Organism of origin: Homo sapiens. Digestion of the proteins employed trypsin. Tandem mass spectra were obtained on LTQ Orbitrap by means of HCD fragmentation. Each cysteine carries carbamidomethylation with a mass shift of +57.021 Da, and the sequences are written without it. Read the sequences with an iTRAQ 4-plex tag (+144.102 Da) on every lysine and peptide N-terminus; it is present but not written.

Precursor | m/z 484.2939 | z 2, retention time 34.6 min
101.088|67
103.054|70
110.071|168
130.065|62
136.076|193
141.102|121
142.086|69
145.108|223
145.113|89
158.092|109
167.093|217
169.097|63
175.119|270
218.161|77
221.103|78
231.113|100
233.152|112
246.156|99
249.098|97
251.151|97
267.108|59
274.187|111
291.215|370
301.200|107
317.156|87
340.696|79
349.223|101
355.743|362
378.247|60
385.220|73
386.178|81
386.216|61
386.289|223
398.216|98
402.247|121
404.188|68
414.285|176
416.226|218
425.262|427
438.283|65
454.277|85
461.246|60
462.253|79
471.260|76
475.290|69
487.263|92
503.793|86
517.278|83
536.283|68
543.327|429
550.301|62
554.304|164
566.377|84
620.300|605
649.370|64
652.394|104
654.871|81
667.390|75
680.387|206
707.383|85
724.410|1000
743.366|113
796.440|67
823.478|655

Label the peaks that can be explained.
110.07 -> Imm-H; 145.11 -> whole tag; 158.09 -> y1-17; 175.12 -> y1; 301.20 -> b2; 340.70 -> b5(2+); 386.29 -> a3; 414.29 -> b3; 425.26 -> y3; 475.29 -> prec-18(2+); 543.33 -> b4; 554.30 -> y4; 652.39 -> a5; 667.39 -> y5; 680.39 -> b5; 707.38 -> y6-17; 724.41 -> y6

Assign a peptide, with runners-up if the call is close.
1. VGLEHLR | 99%

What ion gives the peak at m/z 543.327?
At m/z 543.327 the ion is b4, which denotes the first 4 residues (VGLE), charge 1+.